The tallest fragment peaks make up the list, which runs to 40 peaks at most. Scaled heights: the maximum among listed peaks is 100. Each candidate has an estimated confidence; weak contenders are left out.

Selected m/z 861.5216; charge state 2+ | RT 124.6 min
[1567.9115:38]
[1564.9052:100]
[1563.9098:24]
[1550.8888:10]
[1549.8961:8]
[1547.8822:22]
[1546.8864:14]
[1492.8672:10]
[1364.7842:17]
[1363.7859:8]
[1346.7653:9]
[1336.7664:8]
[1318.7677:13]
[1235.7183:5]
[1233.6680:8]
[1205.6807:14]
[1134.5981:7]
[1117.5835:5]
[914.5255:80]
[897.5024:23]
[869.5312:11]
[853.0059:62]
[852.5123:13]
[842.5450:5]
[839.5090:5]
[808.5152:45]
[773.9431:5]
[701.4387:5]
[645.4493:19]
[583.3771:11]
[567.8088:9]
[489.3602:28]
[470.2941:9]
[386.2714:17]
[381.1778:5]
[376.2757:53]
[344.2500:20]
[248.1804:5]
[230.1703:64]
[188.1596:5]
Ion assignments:
intact tag: 230.1703
y1: 376.2757
b1: 386.2714
b2-NH3: 470.2941
y2: 489.3602
b8²⁺: 567.8088
b3-NH3: 583.3771
y4: 645.4493
y5: 808.5152
parent-H2O²⁺: 852.5123
parent-NH3²⁺: 853.0059
b6-NH3: 897.5024
b6: 914.5255
b8-NH3: 1117.5835
a9: 1205.6807
b9: 1233.6680
y9: 1235.7183
y10-H2O: 1318.7677
y10: 1336.7664
b10: 1346.7653
Candidates:
- [TMT6plex]-RTIAQDYGVLK[TMT6plex]	secure
Elemental formula: C72[13C]8H134N18[15N]2O21 | Calculated mass: 1721.0241 Da | Matched intensity: 61% | Bond coverage: 7 of 10 | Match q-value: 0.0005 | Protein: Peroxiredoxin-1 (PRDX1, Q06830) | Observed mass: 1721.029 Da | Order taken from the database: I3-D6

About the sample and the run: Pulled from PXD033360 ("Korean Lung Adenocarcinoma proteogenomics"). Sample species: Homo sapiens. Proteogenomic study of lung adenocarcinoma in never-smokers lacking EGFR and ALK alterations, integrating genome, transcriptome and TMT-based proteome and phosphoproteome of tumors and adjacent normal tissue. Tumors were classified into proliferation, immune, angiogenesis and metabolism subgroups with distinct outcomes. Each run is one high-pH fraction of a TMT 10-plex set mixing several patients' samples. Recorded for this sample: material: lung tissue; clinical group: never-smoker lung adenocarcinoma without EGFR or ALK alteration; extract: tryptic peptides, high-pH reversed-phase fraction, global proteome; fraction: 8. The protease used was trypsin. Fragmentation by HCD; spectra measured on Q Exactive.